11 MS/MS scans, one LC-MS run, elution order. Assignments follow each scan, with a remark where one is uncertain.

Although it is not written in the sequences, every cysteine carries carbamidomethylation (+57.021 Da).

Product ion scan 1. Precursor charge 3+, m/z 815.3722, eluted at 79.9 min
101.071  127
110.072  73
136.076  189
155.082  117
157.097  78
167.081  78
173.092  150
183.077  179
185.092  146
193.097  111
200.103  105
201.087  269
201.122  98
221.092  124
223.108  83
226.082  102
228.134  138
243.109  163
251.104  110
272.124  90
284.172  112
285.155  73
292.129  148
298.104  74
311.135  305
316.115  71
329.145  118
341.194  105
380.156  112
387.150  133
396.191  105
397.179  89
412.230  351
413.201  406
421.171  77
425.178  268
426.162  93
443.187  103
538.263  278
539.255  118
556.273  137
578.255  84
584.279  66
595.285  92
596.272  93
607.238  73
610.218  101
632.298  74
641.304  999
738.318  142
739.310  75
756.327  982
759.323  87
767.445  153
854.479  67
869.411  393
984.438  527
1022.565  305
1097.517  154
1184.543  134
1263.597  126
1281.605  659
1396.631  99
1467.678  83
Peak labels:
  284.172 y2 +HK
  341.194 y3 +G
  412.230 y4 +A
  584.279 y6 +GD
  641.304 y7 +G
  756.327 y8 +N[+0.9840]
  869.411 y9 +I
  984.438 y10 +D
  1097.517 y11 +L
  1281.605 y13 +PS
  1396.631 y14 +D
  1467.678 y15 +A
  201.087 b2 +EA
  329.145 b3 +Q
  443.187 b4 +N
  556.273 b5 +L
  738.318 y8-H2O
  1263.597 y13-H2O
  632.298 y13-H2O++
  183.077 b2-H2O
  311.135 b3-H2O
  425.178 b4-H2O
  426.162 b4-NH3
  538.263 b5-H2O
  595.285 b6-H2O
  596.272 b6-NH3
  173.092 a2
  157.097 internal-PS-CO
  167.081 internal-PS-H2O
  185.092 internal-PS
  193.097 internal-GY-CO
  200.103 internal-AQ
  201.122 internal-SL
  221.092 internal-GY
  228.134 internal-NL
  243.109 internal-QN
  272.124 internal-AEA
  285.155 internal-NLG
  292.129 internal-GYA
  298.104 internal-EAD-H2O
  316.115 internal-EAD
  387.150 internal-AEAD
  413.201 internal-DPSL
  421.171 internal-GYAE
  101.071 imm(Q)
  110.072 imm(H)
  136.076 imm(Y)
Proposed peptide: EAQNLGYAEADPSLDIN[+0.9840]GGDAGHK via the M+1 peak
Confidence: fairly confident
Residues the ladder does not order: E1-A2, G6-E9, P12-S13, G19-D20, H23-K24

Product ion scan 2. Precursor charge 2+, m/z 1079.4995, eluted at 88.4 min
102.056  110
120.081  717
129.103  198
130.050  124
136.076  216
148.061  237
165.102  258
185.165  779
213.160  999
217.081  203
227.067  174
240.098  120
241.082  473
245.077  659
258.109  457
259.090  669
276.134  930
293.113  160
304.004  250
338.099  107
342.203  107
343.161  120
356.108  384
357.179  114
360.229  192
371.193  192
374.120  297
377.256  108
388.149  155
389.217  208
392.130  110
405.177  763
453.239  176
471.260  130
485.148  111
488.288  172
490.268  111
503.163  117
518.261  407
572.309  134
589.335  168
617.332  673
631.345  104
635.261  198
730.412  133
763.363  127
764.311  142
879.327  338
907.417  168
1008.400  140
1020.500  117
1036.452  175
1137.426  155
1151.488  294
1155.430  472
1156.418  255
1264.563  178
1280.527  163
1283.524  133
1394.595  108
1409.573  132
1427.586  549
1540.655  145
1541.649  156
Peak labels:
  148.061 y1 +E
  392.130 y3 +DE
  1155.430 y10
  1283.524 y11 +K
  1427.586 y13 +GS
  1540.655 y14 +I
  213.160 b2 +VL
  360.229 b3 +F
  488.288 b4 +Q
  617.332 b5 +E
  730.412 b6 +I
  130.050 y1-H2O
  259.090 y2-H2O
  374.120 y3-H2O
  503.163 y4-H2O
  1137.426 y10-H2O
  1409.573 y13-H2O
  471.260 b4-NH3
  185.165 a2
  589.335 a5
  217.081 internal-ED-CO
  227.067 internal-ED-H2O
  240.098 internal-QE-H2O
  245.077 internal-ED
  258.109 internal-QE
  276.134 internal-FQ
  293.113 internal-YE
  343.161 internal-PSAS
  371.193 internal-QEI
  389.217 internal-LFQ
  405.177 internal-FQE
  518.261 internal-LFQE
  102.056 imm(E)
  120.081 imm(F)
  136.076 imm(Y)
  1541.649 y14 M+1
Proposed peptide: VLFQEIGSKPSASYEEDEE via the M+1 peak
Confidence: confident
Taxon: Helicobacter cinaedi; Residues the ladder does not order: V1-L2, G7-S8, P10-E16, D17-E18

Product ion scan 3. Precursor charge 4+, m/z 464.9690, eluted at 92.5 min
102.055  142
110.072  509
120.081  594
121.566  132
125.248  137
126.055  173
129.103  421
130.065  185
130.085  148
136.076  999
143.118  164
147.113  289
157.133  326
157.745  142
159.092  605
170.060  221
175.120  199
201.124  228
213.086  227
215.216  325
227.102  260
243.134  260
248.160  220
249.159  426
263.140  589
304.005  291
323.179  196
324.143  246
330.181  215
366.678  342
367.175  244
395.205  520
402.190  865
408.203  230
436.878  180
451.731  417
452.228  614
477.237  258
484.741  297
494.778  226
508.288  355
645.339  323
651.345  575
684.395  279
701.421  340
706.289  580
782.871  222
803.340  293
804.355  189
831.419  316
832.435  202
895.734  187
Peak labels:
  175.120 y1 +R
  395.205 y3 +YG
  508.288 y4 +L
  645.339 y5 +H
  323.179 y5++
  831.419 y6 +W
  484.741 y7++ +H
  804.355 b12-NH3++
  102.055 imm(E)
  110.072 imm(H)
  136.076 imm(Y)
  159.092 imm(W)
Proposed peptide: QSWEEDIHWHLYGR via the M+1 peak
Confidence: fairly confident
Taxon: Helicobacter cinaedi; Residues the ladder does not order: Q1-I7, Y12-G13

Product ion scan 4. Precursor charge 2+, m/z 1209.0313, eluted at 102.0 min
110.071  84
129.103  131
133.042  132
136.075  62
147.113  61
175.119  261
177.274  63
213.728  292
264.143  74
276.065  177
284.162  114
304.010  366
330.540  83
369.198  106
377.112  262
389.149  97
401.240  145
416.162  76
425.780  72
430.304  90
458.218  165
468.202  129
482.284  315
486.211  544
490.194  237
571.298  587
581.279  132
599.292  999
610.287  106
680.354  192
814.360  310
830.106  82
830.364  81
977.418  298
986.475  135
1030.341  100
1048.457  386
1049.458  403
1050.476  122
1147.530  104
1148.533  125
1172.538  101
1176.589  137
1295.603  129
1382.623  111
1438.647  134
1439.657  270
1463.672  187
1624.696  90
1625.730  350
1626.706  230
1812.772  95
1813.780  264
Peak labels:
  175.119 y1 +R
  369.198 y3 +GH
  482.284 y4 +L
  814.360 y7 +GCD
  1048.457 y9 +AY
  1147.530 y10 +V
  1624.696 y15
  1812.772 y17 +GM
  490.194 b4
  977.418 b9
  1438.647 b14
  830.364 b8-H2O
  377.112 internal-TCD
  389.149 internal-CDL
  110.071 imm(H)
  133.042 imm(C(cam))
  136.075 imm(Y)
  1049.458 y9 M+1
  1148.533 y10 M+1
  1439.657 b14 M+1
  1813.780 y17 M+1
Proposed peptide: ITCDLGMGEGSFVAYGCDLGHR via the M+2 peak
Confidence: confident
Taxon: Helicobacter cinaedi; Residues the ladder does not order: I1-D4, G6-M7, G8-E9, G10-F12, G16-D18, G20-H21

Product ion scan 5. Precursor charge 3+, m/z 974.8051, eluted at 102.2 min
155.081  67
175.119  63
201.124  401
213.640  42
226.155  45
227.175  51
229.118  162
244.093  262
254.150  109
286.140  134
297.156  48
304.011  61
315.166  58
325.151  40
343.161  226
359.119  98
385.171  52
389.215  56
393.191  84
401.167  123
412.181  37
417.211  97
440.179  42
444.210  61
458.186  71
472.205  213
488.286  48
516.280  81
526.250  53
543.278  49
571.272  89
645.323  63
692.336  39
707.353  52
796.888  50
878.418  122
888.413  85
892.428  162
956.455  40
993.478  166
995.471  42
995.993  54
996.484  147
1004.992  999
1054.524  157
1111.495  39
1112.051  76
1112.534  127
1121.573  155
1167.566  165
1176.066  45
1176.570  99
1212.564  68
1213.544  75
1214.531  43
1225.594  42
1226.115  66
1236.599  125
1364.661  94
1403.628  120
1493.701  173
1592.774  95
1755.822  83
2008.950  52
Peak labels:
  175.119 y1 +R
  393.191 y3 +SM
  297.156 y5++ +SI
  707.353 y6 +N
  892.428 y8 +GQ
  993.478 y9 +T
  1121.573 y10 +K
  1236.599 y11 +D
  1364.661 y12 +Q
  1493.701 y13 +E
  1592.774 y14 +V
  796.888 y14++
  1755.822 y15 +Y
  878.418 y15++
  956.455 y17++ +GV
  1004.992 y18++ +P
  1054.524 y19++ +V
  1112.051 y20++ +D
  1176.066 y21++ +Q
  1225.594 y22++ +V
  229.118 b2 +DI
  286.140 b3 +G
  401.167 b4 +D
  472.205 b5 +A
  571.272 b6 +V
  995.993 y18-H2O++
  996.484 y18-NH3++
  1167.566 y21-NH3++
  201.124 a2
  444.210 a5
  543.278 a6
  155.081 internal-PG
  244.093 internal-QD
  254.150 internal-VPG
  315.166 internal-NSI
  343.161 internal-VQD
  417.211 internal-PGVY
  516.280 internal-PGVYV
  645.323 internal-PGVYVE
  1176.570 y21++ M+1
Proposed peptide: DIGDAVQDVPGVYVEQDKTGQNSISMR via the M+1 peak
Confidence: confident
Residues the ladder does not order: D1-I2, G11-V12, G20-Q21, S23-I24, S25-M26

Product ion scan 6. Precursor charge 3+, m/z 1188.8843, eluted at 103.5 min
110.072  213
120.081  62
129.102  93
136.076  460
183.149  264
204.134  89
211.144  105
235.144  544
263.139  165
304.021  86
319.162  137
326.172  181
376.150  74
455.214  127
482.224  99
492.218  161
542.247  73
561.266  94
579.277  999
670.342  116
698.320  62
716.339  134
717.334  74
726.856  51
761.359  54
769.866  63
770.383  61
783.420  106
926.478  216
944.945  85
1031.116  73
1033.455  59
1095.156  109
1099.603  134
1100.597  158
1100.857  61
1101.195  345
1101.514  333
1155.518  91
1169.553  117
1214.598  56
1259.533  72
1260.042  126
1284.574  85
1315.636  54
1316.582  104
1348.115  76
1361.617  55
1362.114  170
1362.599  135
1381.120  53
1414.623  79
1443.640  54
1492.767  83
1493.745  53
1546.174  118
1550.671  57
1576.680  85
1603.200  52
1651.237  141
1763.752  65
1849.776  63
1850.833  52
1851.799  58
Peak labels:
  204.134 y2 +GK
  319.162 y3 +D
  482.224 y4 +Y
  579.277 y5 +P
  716.339 y6 +H
  926.478 y8 +PL
  1169.553 y10 +NE
  1284.574 y11 +D
  1576.680 y13 +YE
  1849.776 y15 +SW
  1259.533 y21++
  263.139 b2 +VY
  717.334 b6
  129.102 y1-H2O
  561.266 y5-H2O
  698.320 y6-H2O
  1414.623 y24-H2O++
  235.144 a2
  183.149 internal-PI-CO
  211.144 internal-PI
  326.172 internal-PID
  376.150 internal-PYD
  455.214 internal-PIDE
  542.247 internal-PIDES
  670.342 internal-PIDESK
  110.072 imm(H)
  136.076 imm(Y)
  1260.042 y21++ M+1
Proposed peptide: VYPIDESKITEEATHSWYEDNEPLHPYDGK via the M+2 peak
Confidence: leaning
Also possible: VYPIDESKITEEATHSWYEDN[+0.9840]EPLHPYDGK via the M+1 peak [doubtful]
The 1 Da shift has two readings: isotope or deamidation.
Taxon: Helicobacter cinaedi

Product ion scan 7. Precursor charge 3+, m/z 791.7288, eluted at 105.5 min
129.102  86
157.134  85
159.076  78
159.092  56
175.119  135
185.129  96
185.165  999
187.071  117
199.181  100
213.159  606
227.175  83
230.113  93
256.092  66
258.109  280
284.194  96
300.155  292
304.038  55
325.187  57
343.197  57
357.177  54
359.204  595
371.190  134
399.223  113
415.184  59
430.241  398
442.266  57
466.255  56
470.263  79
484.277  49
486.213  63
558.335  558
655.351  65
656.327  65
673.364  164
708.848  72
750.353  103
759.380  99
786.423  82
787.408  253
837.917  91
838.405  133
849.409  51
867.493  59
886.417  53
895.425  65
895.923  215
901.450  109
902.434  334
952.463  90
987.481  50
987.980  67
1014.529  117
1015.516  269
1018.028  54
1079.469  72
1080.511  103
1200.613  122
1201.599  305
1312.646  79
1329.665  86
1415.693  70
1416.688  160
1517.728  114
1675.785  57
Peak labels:
  175.119 y1 +R
  359.204 y3 +PS
  430.241 y4 +A
  558.335 y5 +K
  673.364 y6 +N[+0.9840]
  787.408 y7 +N
  902.434 y8 +D
  1015.516 y9 +L
  1201.599 y10 +W
  1329.665 y11 +Q
  1416.688 y12 +S
  708.848 y12++
  1517.728 y13 +T
  759.380 y13++
  838.405 y15++ +SA
  895.923 y16++ +D
  952.463 y17++ +L
  987.980 y18++ +A
  213.159 b2 +VL
  284.194 b3 +A
  399.223 b4 +D
  470.263 b5 +A
  655.351 y6-H2O
  185.165 a2
  442.266 a5
  157.134 internal-LA-CO
  159.076 internal-SA
  185.129 internal-LA
  187.071 internal-AD
  258.109 internal-ADA
  300.155 internal-LAD
  371.190 internal-LADA
  415.184 internal-DALD
  159.092 imm(W)
Proposed peptide: VLADALDSATSQWLDNN[+0.9840]KAPSR
Confidence: fairly confident
Error: +1.6 ppm; Residues the ladder does not order: V1-L2, S8-A9, P20-S21

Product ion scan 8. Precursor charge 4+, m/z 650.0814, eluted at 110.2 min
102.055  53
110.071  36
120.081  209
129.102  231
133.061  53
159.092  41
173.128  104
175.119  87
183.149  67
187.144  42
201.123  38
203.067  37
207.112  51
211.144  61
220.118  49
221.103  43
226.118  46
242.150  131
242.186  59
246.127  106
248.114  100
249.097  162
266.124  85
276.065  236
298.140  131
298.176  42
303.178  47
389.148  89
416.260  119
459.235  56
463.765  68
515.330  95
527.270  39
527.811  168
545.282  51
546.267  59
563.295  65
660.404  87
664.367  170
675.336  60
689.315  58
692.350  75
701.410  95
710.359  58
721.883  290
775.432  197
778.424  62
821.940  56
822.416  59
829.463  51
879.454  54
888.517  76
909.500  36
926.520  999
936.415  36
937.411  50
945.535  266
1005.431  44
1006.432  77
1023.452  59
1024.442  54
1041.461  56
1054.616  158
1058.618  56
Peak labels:
  175.119 y1 +R
  303.178 y2 +Q
  416.260 y3 +I
  515.330 y4 +V
  701.410 y5 +W
  829.463 y6 +Q
  926.520 y7 +P
  463.765 y7++
  1054.616 y8 +K
  527.811 y8++
  664.367 y10++ +CI
  721.883 y11++ +D
  778.424 y12++ +L
  821.940 y13++ +S
  879.454 y14++ +D
  266.124 b2 +QH
  563.295 b5 +PLS
  710.359 b6 +F
  1041.461 b9 +EDS
  909.500 y7-NH3
  248.114 b2-H2O
  249.097 b2-NH3
  459.235 b4-NH3
  545.282 b5-H2O
  546.267 b5-NH3
  692.350 b6-H2O
  936.415 b8-H2O
  937.411 b8-NH3
  1023.452 b9-H2O
  1024.442 b9-NH3
  173.128 internal-LS-CO
  183.149 internal-PL-CO
  201.123 internal-LS
  203.067 internal-DS
  211.144 internal-PL
  226.118 internal-PQ
  242.150 internal-IQ
  242.186 internal-IK
  276.065 internal-DC
  298.176 internal-PLS
  389.148 internal-LDC
  689.315 internal-PLSFED
  102.055 imm(E)
  110.071 imm(H)
  120.081 imm(F)
  159.092 imm(W)
Proposed peptide: QHPLSFEDSLDCIKPQWVIQR via the M+1 peak
Confidence: confident
Residues the ladder does not order: Q1-H2, P3-S5, C12-I13

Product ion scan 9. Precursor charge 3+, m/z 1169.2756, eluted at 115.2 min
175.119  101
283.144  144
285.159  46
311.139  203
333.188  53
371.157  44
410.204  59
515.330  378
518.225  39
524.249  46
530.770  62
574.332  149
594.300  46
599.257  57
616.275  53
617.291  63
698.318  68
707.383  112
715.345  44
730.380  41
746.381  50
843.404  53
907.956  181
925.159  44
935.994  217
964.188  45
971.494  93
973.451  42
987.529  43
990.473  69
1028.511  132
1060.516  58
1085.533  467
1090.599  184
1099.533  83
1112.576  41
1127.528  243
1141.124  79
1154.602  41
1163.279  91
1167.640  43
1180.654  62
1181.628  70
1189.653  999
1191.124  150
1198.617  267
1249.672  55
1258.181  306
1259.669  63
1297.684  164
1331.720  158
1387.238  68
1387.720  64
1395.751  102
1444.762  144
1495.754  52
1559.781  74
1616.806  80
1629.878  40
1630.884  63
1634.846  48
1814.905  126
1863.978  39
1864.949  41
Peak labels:
  175.119 y1 +R
  515.330 y5
  1060.516 y10
  530.770 y10++
  1629.878 y15
  935.994 y18++ +PSG
  1090.599 y21++ +PLV
  1141.124 y22++ +T
  1189.653 y23++ +P
  1258.181 y24++ +H
  1331.720 y25++ +F
  1395.751 y26++ +Q
  285.159 b3 +LGN
  616.275 b6 +MEA
  715.345 b7 +V
  843.404 b8 +Q
  990.473 b9 +F
  1127.528 b10 +H
  1634.846 b15
  1495.754 b28++
  1180.654 y23-H2O++
  1249.672 y24-NH3++
  1387.238 y26-NH3++
  599.257 b6-NH3
  698.318 b7-NH3
  973.451 b9-NH3
  1616.806 b15-H2O
  1099.533 a10
  1163.279 precursor-NH3+++
  1630.884 y15 M+1
Proposed peptide: LGNMEAVQFHPTPLVPSGILLTEGCRGDGGILR via the M+1 peak
Confidence: fairly confident
Taxon: Helicobacter cinaedi; Residues the ladder does not order: L1-N3, M4-A6, P13-V15, P16-G18, I19-E23, G24-D28, G29-L32

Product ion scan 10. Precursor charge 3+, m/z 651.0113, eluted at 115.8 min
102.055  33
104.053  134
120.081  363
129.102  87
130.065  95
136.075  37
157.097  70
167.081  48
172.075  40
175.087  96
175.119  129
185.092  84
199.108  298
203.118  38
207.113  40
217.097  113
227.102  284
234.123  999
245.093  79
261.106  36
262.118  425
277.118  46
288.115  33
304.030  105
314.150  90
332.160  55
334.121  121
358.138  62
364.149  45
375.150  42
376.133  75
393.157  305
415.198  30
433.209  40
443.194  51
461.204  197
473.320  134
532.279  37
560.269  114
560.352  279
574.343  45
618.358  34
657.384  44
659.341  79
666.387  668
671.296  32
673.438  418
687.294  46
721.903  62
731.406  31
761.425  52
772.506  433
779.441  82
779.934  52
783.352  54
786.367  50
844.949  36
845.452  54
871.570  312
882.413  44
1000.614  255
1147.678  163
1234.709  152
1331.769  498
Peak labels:
  175.119 y1 +R
  473.320 y4 +GLK
  560.352 y5 +S
  673.438 y6 +L
  772.506 y7 +V
  871.570 y8 +V
  1000.614 y9 +E
  1147.678 y10 +F
  574.343 y10++
  1234.709 y11 +S
  1331.769 y12 +P
  666.387 y12++
  779.441 y14++ +PE
  844.949 y15++ +M
  262.118 b2 +NF
  393.157 b3 +M
  657.384 y12-H2O++
  721.903 y13-H2O++
  245.093 b2-NH3
  375.150 b3-H2O
  376.133 b3-NH3
  234.123 a2
  157.097 internal-PS-CO
  167.081 internal-PS-H2O
  185.092 internal-PS
  199.108 internal-PE-CO
  227.102 internal-PE
  277.118 internal-FE
  314.150 internal-PSF-H2O
  332.160 internal-PSF
  364.149 internal-SFE
  461.204 internal-EPSF
  560.269 internal-PSFEV
  659.341 internal-PSFEVV
  687.294 internal-PEPSFE
  102.055 imm(E)
  104.053 imm(M)
  120.081 imm(F)
  845.452 y15++ M+1
Proposed peptide: NFMPEPSFEVVLSGLKR via the M+1 peak
Confidence: confident
Residues the ladder does not order: N1-F2, P4-E5, G14-K16

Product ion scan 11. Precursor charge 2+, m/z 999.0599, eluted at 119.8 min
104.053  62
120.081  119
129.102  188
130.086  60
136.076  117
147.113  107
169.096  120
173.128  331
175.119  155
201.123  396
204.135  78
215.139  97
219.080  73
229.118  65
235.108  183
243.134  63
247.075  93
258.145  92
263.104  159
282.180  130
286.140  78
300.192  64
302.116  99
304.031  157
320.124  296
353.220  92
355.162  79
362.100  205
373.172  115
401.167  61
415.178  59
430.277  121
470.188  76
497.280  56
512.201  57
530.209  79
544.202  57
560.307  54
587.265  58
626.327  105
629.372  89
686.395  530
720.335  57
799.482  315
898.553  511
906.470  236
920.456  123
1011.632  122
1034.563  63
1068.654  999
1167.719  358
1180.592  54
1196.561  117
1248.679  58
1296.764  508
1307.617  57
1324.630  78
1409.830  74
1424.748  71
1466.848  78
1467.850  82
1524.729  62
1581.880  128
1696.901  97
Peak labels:
  175.119 y1 +R
  629.372 y6
  686.395 y7 +G
  799.482 y8 +I
  898.553 y9 +V
  1011.632 y10 +I
  1068.654 y11 +G
  1167.719 y12 +V
  1296.764 y13 +E
  1409.830 y14 +I
  1466.848 y15 +G
  1581.880 y16 +N[+0.9840]
  1696.901 y17 +D
  201.123 b2 +SL
  300.192 b3 +V
  587.265 b6 +DN[+0.9840]G
  1424.748 b15
  282.180 b3-H2O
  1180.592 b12-NH3
  173.128 a2
  215.139 internal-IE-CO
  229.118 internal-EV
  243.134 internal-IE
  286.140 internal-N[+0.9840]GI
  401.167 internal-DN[+0.9840]GI
  1467.850 y15 M+1
Proposed peptide: SLVDN[+0.9840]GIEVGIVIGGGNIIR via the M+1 peak
Confidence: fairly confident
Taxon: Helicobacter cinaedi; Residues the ladder does not order: S1-L2, G16-I19

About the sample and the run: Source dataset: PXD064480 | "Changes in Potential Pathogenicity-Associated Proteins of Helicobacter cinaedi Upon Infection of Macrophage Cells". Origin (species): Helicobacter cinaedi CCUG 18818 = ATCC BAA-847. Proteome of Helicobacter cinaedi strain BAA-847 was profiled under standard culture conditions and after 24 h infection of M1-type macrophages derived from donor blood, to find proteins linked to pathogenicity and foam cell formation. Experimental condition: strain: ATCC BAA-847. The protease here was trypsin. Spectra from Q Exactive HF.